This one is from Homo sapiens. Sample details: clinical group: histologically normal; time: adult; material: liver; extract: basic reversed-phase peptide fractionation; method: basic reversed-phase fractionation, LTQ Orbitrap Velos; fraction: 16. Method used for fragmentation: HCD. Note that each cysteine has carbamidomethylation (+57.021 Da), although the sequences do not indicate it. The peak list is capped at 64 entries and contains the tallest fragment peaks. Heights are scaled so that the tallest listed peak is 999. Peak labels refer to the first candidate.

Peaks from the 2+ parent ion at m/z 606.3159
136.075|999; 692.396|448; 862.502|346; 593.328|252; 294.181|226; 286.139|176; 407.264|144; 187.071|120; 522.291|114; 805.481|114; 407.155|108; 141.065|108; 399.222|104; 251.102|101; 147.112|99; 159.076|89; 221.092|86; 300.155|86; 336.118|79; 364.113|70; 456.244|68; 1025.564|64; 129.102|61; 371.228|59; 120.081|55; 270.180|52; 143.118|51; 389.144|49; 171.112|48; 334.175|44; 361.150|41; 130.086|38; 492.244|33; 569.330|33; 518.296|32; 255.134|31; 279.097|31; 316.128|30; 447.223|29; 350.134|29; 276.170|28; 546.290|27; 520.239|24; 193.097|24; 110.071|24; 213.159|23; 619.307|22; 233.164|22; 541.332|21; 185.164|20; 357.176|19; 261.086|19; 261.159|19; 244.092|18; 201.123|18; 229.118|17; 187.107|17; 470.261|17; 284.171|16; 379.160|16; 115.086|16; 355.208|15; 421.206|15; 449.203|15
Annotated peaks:
imm F 120.081
y1-H2O 129.102
y1-NH3 130.086
imm Y 136.075
int GI-CO 143.118
y1 147.112
a2 159.076
int GI 171.112
int IV-CO 185.164
b2 187.071
int YG-CO 193.097
int DL-CO 201.123
int IV 213.159
int YG 221.092
int DL 229.118
int LF-CO 233.164
int DY-CO 251.102
int LF 261.159
int GIV 270.180
y2-H2O 276.170
int DY 279.097
int VAD 286.139
y2 294.181
int ADL 300.155
int YGI 334.175
int DYG 336.118
b3 350.134
a4 379.160
b4-H2O 389.144
int IVAD 399.222
b4 407.155
y3 407.264
int ADLF 447.223
int DYGI 449.203
a5 492.244
b5 520.239
y4 522.291
y5 593.328
b6 619.307
y6 692.396
y7 805.481
y8 862.502
y9 1025.564
Best hit: ADYGIVADLFK, probability 0.99
Molecular formula: C57H86N12O17
Calculated monoisotopic mass: 1210.6234 Da
Mass error: -5.1 ppm
Backbone bonds with an ion: 9 of 10
Species: Homo sapiens